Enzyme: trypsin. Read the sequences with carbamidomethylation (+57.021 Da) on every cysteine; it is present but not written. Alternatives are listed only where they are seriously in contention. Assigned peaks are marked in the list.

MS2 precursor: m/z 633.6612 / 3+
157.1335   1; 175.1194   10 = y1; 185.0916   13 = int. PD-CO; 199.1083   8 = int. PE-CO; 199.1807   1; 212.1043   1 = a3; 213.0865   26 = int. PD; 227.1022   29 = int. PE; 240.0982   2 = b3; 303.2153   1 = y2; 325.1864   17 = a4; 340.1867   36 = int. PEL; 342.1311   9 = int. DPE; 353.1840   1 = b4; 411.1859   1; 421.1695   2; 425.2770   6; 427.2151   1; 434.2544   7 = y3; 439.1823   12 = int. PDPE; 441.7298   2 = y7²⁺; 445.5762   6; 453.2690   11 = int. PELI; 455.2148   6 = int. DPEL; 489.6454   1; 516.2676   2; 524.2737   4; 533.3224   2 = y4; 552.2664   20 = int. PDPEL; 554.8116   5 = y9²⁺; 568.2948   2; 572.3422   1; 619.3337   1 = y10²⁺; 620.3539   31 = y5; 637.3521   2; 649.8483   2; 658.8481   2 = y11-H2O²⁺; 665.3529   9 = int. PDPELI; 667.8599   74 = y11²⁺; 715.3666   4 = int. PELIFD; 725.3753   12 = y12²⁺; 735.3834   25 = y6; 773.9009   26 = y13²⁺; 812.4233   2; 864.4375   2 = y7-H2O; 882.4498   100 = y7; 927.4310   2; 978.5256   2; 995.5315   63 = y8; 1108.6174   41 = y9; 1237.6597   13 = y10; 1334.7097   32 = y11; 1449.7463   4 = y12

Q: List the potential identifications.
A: [-17.0265]-QGALPDPELIFDSVMKR (99%)

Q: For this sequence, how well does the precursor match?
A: Taking 633.6609 as the calculated m/z, the error equals +0.5 ppm.

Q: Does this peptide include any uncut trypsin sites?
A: Count: 1. Location: after K16.

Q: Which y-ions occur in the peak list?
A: y1, y2, y3, y4, y5, y6, y7, y8, y9, y10, y11, y12 and y13.

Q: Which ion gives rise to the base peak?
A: The ion y7 gives the peak at m/z 882.4498; it corresponds to the last 7 residues (FDSVMKR), charge 1+.